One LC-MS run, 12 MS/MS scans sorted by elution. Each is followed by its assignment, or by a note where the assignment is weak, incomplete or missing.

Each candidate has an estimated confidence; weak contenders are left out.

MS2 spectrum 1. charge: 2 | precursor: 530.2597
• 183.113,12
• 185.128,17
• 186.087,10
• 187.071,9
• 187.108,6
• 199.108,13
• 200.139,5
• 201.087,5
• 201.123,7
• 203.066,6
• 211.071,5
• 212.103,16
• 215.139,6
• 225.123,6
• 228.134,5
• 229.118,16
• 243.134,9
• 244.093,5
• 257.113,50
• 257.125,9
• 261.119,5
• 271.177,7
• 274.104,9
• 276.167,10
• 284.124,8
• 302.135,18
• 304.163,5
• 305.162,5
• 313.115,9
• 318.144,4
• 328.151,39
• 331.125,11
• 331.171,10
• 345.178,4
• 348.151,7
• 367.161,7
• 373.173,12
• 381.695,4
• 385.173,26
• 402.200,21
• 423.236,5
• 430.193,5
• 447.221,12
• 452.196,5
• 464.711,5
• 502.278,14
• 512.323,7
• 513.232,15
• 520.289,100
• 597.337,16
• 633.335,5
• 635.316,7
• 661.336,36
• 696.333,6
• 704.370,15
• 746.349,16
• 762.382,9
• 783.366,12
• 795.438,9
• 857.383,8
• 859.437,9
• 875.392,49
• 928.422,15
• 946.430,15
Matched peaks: [(423.236, "y_3+"), (520.289, "y_4+"), (635.316, "y_5+"), (746.349, "y_6+"), (875.392, "y_7+"), (946.430, "y_8+"), (185.128, "b_2+"), (305.162, "y_2-NH3+"), (502.278, "y_4-H2O+"), (857.383, "y_7-H2O+"), (928.422, "y_8-H2O+"), (464.711, "y_8-H2O++")]
Ranked matches:
* LAEE(-h2o)DPTFR | favoured, 75%
* LAE(-h2o)EDPTFR | outside chance, 10%
* LAEED(-h2o)PTFR | outside chance, 5%

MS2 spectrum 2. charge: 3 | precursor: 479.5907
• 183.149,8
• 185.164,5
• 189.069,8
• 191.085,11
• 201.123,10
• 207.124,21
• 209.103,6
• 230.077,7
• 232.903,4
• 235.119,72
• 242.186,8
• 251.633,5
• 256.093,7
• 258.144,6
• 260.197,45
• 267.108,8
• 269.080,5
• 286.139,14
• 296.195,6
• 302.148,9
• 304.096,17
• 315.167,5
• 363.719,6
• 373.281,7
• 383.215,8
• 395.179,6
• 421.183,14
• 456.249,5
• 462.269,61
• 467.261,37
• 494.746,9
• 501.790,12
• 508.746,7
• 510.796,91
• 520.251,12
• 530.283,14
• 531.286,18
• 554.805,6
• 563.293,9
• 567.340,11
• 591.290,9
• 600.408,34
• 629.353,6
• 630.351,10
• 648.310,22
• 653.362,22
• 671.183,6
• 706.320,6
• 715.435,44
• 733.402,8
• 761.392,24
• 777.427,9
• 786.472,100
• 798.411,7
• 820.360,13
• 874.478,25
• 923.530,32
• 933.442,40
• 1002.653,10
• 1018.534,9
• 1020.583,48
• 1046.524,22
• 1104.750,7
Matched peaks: [(260.197, "y_2+"), (373.281, "y_3+"), (600.408, "y_6+"), (715.435, "y_7+"), (786.472, "y_8+"), (923.530, "y_9+"), (462.269, "y_9++"), (1020.583, "y_10+"), (510.796, "y_10++"), (567.340, "y_11++"), (653.362, "y_13++"), (189.069, "b_2+"), (304.096, "b_3+"), (242.186, "y_2-H2O+"), (207.124, "internal PH-CO"), (209.103, "internal HA"), (230.077, "internal N(deam)GG"), (235.119, "internal PH"), (286.139, "internal GDI"), (421.183, "internal PHAN(deam)")]
Ranked matches:
* MGDIPHAN(deam)GGLLLK | secure, 99%

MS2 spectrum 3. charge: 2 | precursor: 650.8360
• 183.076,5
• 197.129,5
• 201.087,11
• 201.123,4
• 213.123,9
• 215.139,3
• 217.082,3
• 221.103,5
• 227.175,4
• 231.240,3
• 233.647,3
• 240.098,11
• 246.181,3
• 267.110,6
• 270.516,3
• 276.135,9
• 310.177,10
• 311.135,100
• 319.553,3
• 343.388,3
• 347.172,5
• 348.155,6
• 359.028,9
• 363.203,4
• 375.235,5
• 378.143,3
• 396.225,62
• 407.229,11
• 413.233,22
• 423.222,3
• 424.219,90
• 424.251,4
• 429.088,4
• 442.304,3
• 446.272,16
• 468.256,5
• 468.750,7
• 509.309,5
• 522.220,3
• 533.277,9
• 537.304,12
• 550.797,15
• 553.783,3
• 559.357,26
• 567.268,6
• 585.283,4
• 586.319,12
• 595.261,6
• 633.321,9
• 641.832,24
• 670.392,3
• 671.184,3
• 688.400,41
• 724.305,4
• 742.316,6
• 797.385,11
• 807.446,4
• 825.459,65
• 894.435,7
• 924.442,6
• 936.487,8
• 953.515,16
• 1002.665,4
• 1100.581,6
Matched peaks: [(375.235, "y_3+"), (446.272, "y_4+"), (559.357, "y_5+"), (688.400, "y_6+"), (825.459, "y_7+"), (413.233, "y_7++"), (953.515, "y_8+"), (1100.581, "y_9+"), (550.797, "y_9++"), (586.319, "y_10++"), (201.087, "b_2+"), (348.155, "b_3+"), (742.316, "b_6+"), (670.392, "y_6-H2O+"), (807.446, "y_7-H2O+"), (936.487, "y_8-NH3+"), (468.256, "y_8-H2O++"), (468.750, "y_8-NH3++"), (183.076, "b_2-H2O+"), (595.261, "b_5-H2O+"), (724.305, "b_6-H2O+"), (641.832, "precursor-H2O++"), (347.172, "internal AFQ")]
Ranked matches:
* EAFQHELASIR | secure, 99%

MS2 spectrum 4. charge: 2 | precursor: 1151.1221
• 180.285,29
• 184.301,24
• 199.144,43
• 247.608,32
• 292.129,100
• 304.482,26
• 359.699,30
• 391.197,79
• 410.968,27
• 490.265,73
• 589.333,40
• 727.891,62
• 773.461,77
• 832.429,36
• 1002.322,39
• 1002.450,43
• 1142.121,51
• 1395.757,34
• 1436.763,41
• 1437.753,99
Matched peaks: [(773.461, "y_6+"), (727.891, "y_12++"), (199.144, "b_2+"), (490.265, "b_4+"), (589.333, "b_5+"), (1436.763, "y_12-H2O+"), (1437.753, "y_12-NH3+"), (292.129, "internal YQ"), (391.197, "internal VYQ")]
Ranked matches:
* VVYQVVSAPWPVSDREIISR at M+1 | probable, 90%

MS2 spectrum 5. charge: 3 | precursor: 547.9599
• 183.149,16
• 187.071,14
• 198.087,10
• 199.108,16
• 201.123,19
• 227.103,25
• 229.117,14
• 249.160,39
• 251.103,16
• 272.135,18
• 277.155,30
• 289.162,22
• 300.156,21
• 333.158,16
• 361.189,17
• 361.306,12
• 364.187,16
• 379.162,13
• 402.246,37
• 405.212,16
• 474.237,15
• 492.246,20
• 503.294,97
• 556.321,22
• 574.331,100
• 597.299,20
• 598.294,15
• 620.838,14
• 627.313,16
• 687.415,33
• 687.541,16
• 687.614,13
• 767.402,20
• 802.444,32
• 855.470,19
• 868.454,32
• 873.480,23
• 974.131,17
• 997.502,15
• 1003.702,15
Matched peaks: [(289.162, "y_2+"), (402.246, "y_3+"), (503.294, "y_4+"), (574.331, "y_5+"), (687.415, "y_6+"), (802.444, "y_7+"), (873.480, "y_8+"), (277.155, "b_2+"), (405.212, "b_3+"), (492.246, "b_4+"), (272.135, "y_2-NH3+"), (556.321, "y_5-H2O+"), (855.470, "y_8-H2O+"), (474.237, "b_4-H2O+"), (249.160, "a_2+"), (187.071, "internal AD"), (201.123, "internal DL-CO"), (229.117, "internal DL"), (251.103, "internal SY"), (300.156, "internal LAD"), (364.187, "internal SYL"), (379.162, "internal YQS")]
Ranked matches:
* LYQSYLADLATLNR at M+1 | secure, 99%

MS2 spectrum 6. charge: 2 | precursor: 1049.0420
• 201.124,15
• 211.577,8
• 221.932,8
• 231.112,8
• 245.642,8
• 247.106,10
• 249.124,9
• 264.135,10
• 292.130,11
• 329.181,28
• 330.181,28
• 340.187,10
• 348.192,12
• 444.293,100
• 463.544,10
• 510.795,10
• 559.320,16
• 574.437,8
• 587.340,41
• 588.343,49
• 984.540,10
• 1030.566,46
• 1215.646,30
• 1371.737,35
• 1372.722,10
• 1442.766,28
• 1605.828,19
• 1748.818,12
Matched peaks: [(444.293, "y_4+"), (559.320, "y_5+"), (1030.566, "y_9+"), (1215.646, "y_11+"), (1371.737, "y_13+"), (1442.766, "y_14+"), (1605.828, "y_15+"), (201.124, "b_2+"), (329.181, "b_3+"), (264.135, "internal QY-CO"), (292.130, "internal QY")]
Ranked matches:
* SIQYYAGVNAPINFN(deam)GLVR | secure, 99%

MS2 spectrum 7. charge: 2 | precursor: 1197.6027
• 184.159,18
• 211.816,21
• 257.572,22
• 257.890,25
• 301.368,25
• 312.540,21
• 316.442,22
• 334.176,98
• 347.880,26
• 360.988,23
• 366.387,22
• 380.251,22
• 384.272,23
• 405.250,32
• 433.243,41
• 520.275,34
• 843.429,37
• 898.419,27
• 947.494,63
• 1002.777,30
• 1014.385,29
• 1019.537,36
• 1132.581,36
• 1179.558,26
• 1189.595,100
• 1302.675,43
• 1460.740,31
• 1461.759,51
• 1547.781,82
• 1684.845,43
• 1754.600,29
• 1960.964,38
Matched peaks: [(947.494, "y_8+"), (1132.581, "y_10+"), (1189.595, "y_11+"), (1302.675, "y_12+"), (1460.740, "y_14+"), (1547.781, "y_15+"), (1684.845, "y_16+"), (1960.964, "y_18+"), (334.176, "b_3+"), (433.243, "b_4+"), (405.250, "a_4+")]
Ranked matches:
* GLYVFEHSSALGNAPASQLFER at M+1 | probable, 90%

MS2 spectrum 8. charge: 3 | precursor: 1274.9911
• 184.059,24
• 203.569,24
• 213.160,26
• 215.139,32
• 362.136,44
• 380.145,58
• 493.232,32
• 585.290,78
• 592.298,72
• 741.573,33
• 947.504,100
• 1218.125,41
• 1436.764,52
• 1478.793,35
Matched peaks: [(947.504, "y_8+"), (1436.764, "y_13+"), (380.145, "b_3+"), (493.232, "b_4+"), (592.298, "b_5+"), (362.136, "b_3-H2O+"), (213.160, "internal LV"), (215.139, "internal TL"), (585.290, "internal PTTIGD")]
Ranked matches:
* YDTLVIVPTTIGDPVISNSGIDDGIGYVPTHHNTLK at M+1 | outside chance, 35%
* YDTLVIVPTTIGDPVISN(deam)SGIDDGIGYVPTHHNTLK | outside chance, 25%
* none of these | uncertain, 40%

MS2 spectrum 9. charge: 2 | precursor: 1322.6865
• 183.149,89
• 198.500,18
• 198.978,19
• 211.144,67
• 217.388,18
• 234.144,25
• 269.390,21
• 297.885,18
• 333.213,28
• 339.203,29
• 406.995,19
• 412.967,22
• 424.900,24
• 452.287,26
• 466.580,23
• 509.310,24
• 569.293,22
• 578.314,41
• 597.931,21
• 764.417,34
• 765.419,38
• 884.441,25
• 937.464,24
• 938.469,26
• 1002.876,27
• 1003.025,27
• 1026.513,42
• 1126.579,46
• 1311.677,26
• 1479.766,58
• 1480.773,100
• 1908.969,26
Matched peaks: [(234.144, "y_2+"), (333.213, "y_3+"), (578.314, "y_6+"), (764.417, "y_8+"), (1026.513, "y_10+"), (1311.677, "y_13+"), (1479.766, "y_15+"), (509.310, "internal PIIGQ"), (765.419, "y_8+ 13C"), (1480.773, "y_15+ 13C")]
Ranked matches:
* AGVPIIGQGQGADPASVVFDSVSSAVSK at M+1 | probable, 90%

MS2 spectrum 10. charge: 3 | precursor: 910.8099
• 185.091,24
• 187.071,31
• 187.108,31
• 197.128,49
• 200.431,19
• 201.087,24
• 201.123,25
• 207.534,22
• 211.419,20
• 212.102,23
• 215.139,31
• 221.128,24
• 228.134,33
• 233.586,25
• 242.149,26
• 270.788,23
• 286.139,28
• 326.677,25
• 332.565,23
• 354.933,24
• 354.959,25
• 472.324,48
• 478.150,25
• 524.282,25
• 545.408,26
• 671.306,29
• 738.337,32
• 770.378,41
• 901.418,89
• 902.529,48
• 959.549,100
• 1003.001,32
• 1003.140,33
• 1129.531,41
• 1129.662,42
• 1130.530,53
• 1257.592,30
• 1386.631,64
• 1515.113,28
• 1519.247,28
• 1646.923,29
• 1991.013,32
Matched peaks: [(472.324, "y_4+"), (902.529, "y_8+"), (959.549, "y_9+"), (1129.662, "y_11+"), (221.128, "b_4++"), (671.306, "b_6+"), (770.378, "b_7+"), (901.418, "b_8+"), (1129.531, "b_10+"), (1257.592, "b_12+"), (1386.631, "b_13+"), (228.134, "internal GLG"), (286.139, "internal IDG"), (1130.530, "b_10+ 13C")]
Ranked matches:
* RGINDDVMIDGAEITGLGTLTDIAIR at M+1 | probable, 90%

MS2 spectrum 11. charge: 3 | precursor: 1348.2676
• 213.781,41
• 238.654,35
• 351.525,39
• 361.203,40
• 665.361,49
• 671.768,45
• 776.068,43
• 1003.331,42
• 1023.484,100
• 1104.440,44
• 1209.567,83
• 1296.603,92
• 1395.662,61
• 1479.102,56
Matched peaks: [(665.361, "y_5+"), (1023.484, "y_8+"), (1209.567, "y_9+"), (1296.603, "y_10+"), (1395.662, "y_11+")]
Ranked matches:
* YGDGPLYAGDYGPDFIYLDDYGFAVSWGWDYDVIR at M+2 | uncertain, 60%
* none of these | uncertain, 40%

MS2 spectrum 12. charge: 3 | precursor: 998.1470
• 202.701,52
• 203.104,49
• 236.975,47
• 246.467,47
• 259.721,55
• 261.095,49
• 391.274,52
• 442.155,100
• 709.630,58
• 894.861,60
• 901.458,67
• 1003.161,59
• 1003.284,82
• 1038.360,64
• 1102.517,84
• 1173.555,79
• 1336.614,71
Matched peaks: [(1102.517, "y_9+"), (1173.555, "y_10+"), (1336.614, "y_11+"), (901.458, "b_8+"), (442.155, "internal PDND")]
Ranked matches:
* HSLGFPYVLPDNDLSYAGNFLSMMFR at M+1 | uncertain, 60%
* none of these | uncertain, 40%

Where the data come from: Organism of origin: Chlorobaculum tepidum TLS. Experimental condition: material: whole cell lysate; time: 40 hours post incubation. Proteolysis was carried out with trypsin. Fragmentation was done with HCD.